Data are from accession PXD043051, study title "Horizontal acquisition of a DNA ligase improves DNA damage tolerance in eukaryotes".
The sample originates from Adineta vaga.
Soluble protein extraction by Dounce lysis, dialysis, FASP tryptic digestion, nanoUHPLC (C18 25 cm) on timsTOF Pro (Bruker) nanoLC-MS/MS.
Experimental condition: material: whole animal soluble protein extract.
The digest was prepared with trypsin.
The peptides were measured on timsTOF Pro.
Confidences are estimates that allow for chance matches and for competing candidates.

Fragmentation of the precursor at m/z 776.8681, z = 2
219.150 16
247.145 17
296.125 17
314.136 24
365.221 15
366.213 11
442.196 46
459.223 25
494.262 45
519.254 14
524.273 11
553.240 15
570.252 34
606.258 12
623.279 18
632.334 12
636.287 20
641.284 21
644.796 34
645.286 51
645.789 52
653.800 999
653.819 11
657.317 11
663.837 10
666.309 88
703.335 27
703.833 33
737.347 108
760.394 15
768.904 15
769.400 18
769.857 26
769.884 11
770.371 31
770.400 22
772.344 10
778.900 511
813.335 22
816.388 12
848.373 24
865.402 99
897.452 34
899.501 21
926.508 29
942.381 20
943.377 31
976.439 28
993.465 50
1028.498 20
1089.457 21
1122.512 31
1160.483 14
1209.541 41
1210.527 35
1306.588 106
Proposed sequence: no reliable match
Precursor neutral mass: 1551.722 Da